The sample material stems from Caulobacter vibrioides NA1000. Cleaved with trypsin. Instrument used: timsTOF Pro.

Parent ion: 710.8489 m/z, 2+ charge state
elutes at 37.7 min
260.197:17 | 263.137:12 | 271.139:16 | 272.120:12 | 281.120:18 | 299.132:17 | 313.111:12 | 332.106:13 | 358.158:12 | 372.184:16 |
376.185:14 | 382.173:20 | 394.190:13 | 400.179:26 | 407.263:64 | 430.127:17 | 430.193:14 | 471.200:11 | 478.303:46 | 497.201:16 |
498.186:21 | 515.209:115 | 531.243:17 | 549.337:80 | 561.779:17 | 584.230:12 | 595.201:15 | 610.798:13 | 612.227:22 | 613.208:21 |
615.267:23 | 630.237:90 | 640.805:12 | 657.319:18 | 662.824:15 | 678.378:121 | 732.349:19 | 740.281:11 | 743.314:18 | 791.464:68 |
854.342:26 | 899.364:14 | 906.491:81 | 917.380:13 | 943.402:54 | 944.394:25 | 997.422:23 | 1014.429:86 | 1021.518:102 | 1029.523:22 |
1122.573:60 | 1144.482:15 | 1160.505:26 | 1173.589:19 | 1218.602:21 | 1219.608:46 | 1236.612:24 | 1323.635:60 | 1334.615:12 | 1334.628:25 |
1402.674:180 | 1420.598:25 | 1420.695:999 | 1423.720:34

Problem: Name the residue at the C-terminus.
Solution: Lysine, written K.

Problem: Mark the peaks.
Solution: y2 +LK 260.197 | y3 +F 407.263 | y4 +A 478.303 | y5 +A 549.337 | y6 +E 678.378 | y7 +I 791.464 | y8 +D 906.491 | y9 +D 1021.518 | y10 +T 1122.573 | y10 2+ 561.779 | y11 +N 1236.612 | y12 +S 1323.635 | b3 +PSN 299.132 | b4 +T 400.179 | b5 +D 515.209 | b6 +D 630.237 | b7 +I 743.314 | b9 +EA 943.402 | b10 +A 1014.429 | y11-H2O 1218.602 | y11-NH3 1219.608 | b3-H2O 281.120 | b4-H2O 382.173 | b5-H2O 497.201 | b5-NH3 498.186 | b6-H2O 612.227 | b6-NH3 613.208 | b8-H2O 854.342 | b10-NH3 997.422 | b11-NH3 1144.482 | a3 271.139 | a4 372.184 | p 1420.695 | internal TDD 332.106 | internal DIE 358.158

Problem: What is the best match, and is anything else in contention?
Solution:
#1 PSNTDDIEAAFLK	0.99

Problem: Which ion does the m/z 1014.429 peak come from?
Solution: The m/z 1014.429 peak is b10, meaning the first 10 residues (PSNTDDIEAA), charge 1+.

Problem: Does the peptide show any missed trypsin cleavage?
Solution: No missed sites.